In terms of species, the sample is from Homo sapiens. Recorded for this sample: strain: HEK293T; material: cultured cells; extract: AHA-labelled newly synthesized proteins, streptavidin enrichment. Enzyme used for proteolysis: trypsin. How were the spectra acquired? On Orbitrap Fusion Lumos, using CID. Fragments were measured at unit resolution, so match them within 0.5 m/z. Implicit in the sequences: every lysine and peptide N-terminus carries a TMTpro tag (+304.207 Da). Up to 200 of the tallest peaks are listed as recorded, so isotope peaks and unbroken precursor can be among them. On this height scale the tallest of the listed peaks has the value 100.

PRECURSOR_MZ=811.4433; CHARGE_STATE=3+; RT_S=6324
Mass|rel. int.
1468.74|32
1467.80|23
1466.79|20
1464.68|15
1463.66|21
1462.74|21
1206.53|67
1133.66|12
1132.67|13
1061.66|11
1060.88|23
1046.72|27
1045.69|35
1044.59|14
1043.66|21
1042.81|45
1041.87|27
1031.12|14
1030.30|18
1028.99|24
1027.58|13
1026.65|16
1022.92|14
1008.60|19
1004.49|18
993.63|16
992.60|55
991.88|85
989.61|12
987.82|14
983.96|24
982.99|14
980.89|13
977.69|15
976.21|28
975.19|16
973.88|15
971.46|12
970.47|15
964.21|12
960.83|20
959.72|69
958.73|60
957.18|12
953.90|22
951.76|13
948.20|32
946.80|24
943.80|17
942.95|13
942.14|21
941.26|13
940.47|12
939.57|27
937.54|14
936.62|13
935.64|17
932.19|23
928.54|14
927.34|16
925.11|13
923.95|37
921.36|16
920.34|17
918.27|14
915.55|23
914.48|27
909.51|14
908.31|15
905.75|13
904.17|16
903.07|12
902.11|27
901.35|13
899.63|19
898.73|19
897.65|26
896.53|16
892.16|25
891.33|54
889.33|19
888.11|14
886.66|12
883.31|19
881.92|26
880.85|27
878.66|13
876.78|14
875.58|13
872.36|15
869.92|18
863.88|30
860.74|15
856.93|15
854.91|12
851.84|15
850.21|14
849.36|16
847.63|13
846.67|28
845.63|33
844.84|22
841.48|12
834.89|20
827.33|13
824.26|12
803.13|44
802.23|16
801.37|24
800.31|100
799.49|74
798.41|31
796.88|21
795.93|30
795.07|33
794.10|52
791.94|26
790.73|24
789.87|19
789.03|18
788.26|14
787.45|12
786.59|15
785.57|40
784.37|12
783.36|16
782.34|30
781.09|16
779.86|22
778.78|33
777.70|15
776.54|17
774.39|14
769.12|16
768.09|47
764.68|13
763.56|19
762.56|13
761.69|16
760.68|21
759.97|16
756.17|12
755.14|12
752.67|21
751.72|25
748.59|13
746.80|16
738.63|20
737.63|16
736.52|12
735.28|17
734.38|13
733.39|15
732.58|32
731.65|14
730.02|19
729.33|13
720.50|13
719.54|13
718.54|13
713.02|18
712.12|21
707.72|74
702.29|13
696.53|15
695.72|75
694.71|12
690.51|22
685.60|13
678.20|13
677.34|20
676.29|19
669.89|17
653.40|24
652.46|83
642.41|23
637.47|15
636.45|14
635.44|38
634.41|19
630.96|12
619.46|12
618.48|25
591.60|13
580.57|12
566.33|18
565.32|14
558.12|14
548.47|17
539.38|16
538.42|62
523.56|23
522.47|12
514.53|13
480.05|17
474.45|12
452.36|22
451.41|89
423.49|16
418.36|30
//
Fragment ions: 451.41 = y1 +K, 538.42 = y2 +S, 652.46 = y3 +N, 799.49 = y4 +F, 914.48 = y5 +D, 618.48 = b3 +SLL, 732.58 = b4 +N, 845.63 = b5 +L, 958.73 = b6 +L, 1045.69 = b7 +S, 1132.67 = b8 +S, 630.96 = b9^2 +Q, 695.72 = b10^2 +E, 891.33 = b13^2 +EDF, 948.20 = b14^2 +N, 991.88 = b15^2 +S, 452.36 = y1 isotope, 539.38 = y2 isotope, 619.46 = b3 isotope, 653.40 = y3 isotope, 733.39 = b4 isotope, 1046.72 = b7 isotope
Match: SLLNLLSSQEEDFNSK, probability 0.99
Elemental formula: C94[13C]14H176N22[15N]4O36
Matched intensity: 20%
Cleavages seen: 13 of 15
Protein: Fanconi anemia group I protein (FANCI, Q9NVI1)
Observed mass: 2431.308 Da